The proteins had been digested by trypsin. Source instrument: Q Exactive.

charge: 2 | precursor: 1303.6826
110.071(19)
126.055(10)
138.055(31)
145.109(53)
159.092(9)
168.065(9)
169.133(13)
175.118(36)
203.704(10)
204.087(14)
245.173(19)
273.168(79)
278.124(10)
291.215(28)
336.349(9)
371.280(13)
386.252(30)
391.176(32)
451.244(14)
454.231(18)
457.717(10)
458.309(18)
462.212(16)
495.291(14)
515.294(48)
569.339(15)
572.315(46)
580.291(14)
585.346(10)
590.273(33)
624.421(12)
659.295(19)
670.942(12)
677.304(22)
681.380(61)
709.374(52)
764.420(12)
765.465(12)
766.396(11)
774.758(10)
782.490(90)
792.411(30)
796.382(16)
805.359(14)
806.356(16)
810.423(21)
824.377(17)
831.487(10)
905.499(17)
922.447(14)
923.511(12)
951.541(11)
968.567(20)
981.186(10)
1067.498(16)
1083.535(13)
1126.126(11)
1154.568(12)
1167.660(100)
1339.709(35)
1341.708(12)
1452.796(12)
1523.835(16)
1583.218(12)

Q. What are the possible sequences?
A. [iTRAQ4plex]-QIEGHTIC[Carbamidomethyl]ALGDGAAWPVQGLIR (0.99)

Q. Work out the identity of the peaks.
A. H immonium at 110.071 | intact tag at 145.109 | W immonium at 159.092 | y1 at 175.118 | a1 at 245.173 | b1 at 273.168 | b2 at 386.252 | y4 at 458.309 | PVQGL internal at 495.291 | b3 at 515.294 | y5-NH3 at 569.339 | b4 at 572.315 | a5 at 681.380 | b5 at 709.374 | y7-NH3 at 765.465 | y7 at 782.490 | b6-H2O at 792.411 | b6 at 810.423 | b7-H2O at 905.499 | b7 at 923.511 | y8-NH3 at 951.541 | y8 at 968.567 | b8 at 1083.535 | b9 at 1154.568 | y11 at 1167.660 | y13 at 1339.709 | y14 at 1452.796 | y15 at 1523.835

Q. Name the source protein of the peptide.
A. NADH dehydrogenase [ubiquinone] flavoprotein 1, mitochondrial (Ndufv1, Q91YT0), residues 418 to 440.

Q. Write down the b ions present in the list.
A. b1, b2, b3, b4, b5, b6, b7, b8 and b9.

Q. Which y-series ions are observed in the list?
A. y1, y4, y7, y8, y11, y13, y14 and y15.

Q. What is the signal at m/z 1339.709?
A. The signal at m/z 1339.709 corresponds to y13, namely the last 13 residues (GDGAAWPVQGLIR), charge 1+.